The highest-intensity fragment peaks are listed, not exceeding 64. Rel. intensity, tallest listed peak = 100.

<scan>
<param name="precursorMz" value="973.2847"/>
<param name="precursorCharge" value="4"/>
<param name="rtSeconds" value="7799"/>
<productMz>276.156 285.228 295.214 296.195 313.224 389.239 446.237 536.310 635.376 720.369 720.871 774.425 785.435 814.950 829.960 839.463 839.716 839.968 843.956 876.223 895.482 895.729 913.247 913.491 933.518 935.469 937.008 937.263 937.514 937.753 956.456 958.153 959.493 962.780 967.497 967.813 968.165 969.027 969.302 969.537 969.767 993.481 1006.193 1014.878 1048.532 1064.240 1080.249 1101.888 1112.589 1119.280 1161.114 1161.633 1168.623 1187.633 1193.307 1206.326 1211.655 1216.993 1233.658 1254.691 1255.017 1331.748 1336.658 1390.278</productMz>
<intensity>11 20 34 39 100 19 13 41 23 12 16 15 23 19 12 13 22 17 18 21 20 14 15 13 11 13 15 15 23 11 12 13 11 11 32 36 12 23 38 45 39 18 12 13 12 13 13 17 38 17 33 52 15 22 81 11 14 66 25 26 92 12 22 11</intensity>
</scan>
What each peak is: 276.16: y(2)+; 389.24: y(3)+; 536.31: y(4)+; 635.38: y(5)+; 1112.59: y(9)+; 1211.66: y(10)+; 774.43: y(20)+++; 1331.75: y(23)++; 1080.25: y(28)+++; 1193.31: y(31)+++; 1216.99: y(32)+++; 1254.69: y(33)+++; 313.22: b(3)+; 785.44: b(14)++; 295.21: b(3)-H2O+; 296.20: b(3)-NH3+; 285.23: a(3)+; 969.03: parent-NH3++++; 1255.02: y(33)+++ M+1
Best match: KLAPIETSMRTEVLPVVIRPPTSYVPNHEVFLEK - 90%
Modified residues: none
Calculated monoisotopic mass: 3889.1176 Da
Precursor error: -2.0 ppm
Intensity explained: 45%
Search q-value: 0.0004
From protein: Small ribosomal subunit protein mS41 (LtaPh_3306500, A0A640KQY2)
Species: Leishmania tarentolae
Neutral mass: 3889.110 Da
Order taken from the database: P4-E6, T7-T11, E12-L14, P15-Y24, P26-E29, E33-K34

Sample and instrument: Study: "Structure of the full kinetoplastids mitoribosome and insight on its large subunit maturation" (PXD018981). The study covers Leishmania tarentolae and Trypanosoma cruzi cruzi. The enzyme used for digestion was trypsin. Recorded with HCD fragmentation (instrument: Q Exactive).